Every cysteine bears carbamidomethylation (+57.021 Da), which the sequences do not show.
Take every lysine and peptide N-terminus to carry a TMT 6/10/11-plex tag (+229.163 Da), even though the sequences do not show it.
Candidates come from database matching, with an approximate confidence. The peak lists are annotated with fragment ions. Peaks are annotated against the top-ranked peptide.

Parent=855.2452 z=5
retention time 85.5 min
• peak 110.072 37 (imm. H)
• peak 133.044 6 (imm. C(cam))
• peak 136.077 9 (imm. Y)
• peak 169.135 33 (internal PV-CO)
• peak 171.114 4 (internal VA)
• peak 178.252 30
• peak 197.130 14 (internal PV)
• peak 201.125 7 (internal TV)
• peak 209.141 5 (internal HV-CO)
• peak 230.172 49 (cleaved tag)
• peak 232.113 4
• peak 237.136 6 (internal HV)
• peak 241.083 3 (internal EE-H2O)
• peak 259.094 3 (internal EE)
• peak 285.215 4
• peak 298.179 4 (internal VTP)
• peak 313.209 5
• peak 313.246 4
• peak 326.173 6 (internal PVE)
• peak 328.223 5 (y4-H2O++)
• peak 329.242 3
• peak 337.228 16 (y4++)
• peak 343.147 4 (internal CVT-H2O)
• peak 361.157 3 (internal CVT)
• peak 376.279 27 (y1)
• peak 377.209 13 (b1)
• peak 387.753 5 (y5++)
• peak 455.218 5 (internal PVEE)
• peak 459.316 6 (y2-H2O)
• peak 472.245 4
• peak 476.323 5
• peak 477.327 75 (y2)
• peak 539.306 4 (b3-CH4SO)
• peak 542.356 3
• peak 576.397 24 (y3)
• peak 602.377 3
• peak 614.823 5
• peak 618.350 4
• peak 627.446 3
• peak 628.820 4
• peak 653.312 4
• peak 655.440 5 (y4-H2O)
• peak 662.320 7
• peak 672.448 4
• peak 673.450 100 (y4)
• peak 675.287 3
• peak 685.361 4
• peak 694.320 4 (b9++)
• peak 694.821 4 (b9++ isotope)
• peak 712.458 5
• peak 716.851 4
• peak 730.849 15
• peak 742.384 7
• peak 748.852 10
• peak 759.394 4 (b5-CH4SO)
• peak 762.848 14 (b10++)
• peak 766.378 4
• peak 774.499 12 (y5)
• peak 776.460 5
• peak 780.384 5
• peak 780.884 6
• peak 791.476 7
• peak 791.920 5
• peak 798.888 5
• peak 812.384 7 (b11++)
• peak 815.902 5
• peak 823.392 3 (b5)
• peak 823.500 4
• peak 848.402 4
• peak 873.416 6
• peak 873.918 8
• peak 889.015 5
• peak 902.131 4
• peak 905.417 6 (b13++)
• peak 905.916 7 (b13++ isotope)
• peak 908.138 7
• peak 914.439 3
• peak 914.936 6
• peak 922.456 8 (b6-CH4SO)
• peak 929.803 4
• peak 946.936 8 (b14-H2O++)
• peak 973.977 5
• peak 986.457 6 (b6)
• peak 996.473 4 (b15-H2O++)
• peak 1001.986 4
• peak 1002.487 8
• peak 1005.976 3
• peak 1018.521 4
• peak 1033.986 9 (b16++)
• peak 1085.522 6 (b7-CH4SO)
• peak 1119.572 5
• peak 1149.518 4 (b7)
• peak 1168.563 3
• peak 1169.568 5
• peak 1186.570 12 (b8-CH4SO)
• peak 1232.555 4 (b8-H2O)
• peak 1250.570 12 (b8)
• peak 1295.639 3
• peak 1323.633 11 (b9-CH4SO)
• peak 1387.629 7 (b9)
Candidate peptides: {"M[Oxidation]PEYGYYTHHVADTVGLM[Oxidation]TKPVEECVTPVTK": "99%"}
Chemical formula: C182[13C]12H302N41[15N]3O57S3
Theoretical neutral mass: 4271.1561 Da
Error: +7.8 ppm
Cleavages seen: 15 of 30
Species: Desulfitobacterium hafniense
Neutral mass: 4271.190 Da
Residues whose order the peaks leave open: P2-G5, A12-D13, T14-G16, L17-V26

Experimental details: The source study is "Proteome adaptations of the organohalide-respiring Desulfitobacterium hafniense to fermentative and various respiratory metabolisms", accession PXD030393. The biological source of the sample is Desulfitobacterium hafniense DCB-2. Recorded for this sample: strain: DCB-2; material: cells; extract: OFF-Gel peptide fraction; fraction: 05. Proteins were digested with trypsin. How were the spectra acquired? On Orbitrap Fusion Lumos, using HCD.